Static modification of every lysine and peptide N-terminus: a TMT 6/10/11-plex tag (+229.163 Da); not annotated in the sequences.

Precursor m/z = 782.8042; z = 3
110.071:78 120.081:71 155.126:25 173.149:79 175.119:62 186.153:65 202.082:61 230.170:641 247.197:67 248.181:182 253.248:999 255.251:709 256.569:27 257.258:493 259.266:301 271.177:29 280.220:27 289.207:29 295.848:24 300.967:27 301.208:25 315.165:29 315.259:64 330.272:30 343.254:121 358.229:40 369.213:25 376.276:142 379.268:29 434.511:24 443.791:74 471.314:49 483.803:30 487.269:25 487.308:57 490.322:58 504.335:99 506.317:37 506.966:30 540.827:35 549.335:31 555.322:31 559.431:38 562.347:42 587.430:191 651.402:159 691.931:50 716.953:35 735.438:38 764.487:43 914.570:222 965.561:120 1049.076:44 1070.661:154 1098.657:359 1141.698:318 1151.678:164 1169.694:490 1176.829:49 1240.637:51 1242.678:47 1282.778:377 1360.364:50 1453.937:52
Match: KPTEPSALVSNLFQK
Chance of being right: 0.99
PTMs: only the fixed ones | Molecular formula: C99[13C]12H183N22[15N]3O29 | Intensity explained: 46% | Backbone bonds with an ion: 11 of 14 | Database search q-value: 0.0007 | Source protein: Uncharacterized protein (KIW84_051833, A0A9D4WM31) | Protein positions: 51-65 | Protein's organism: Pisum sativum | Precursor neutral mass: 2345.391 Da | Residues whose order the peaks leave open: P2-E4, S10-N11
Peaks accounted for: imm F = 120.08, cleaved tag = 230.17, int. SNL = 315.17, int. PSAL = 369.21, y1 = 376.28, y2-NH3 = 487.31, y2 = 504.34, b5 2+ = 506.32, b6-H2O 2+ = 540.83, a1 = 559.43, b1 = 587.43, y3 = 651.40, y4 = 764.49, b4 = 914.57, y6 = 965.56, a6 = 1070.66, b6 = 1098.66, a7 = 1141.70, b7-H2O = 1151.68, b7 = 1169.69, b8 = 1282.78

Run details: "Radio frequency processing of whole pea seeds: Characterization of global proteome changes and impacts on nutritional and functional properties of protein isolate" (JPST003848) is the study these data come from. Sample origin: Lathyrus oleraceus subsp. oleraceus. Experimental condition: material: seed protein isolate. The proteins were cleaved with trypsin. Measurements were performed with Q Exactive as the instrument.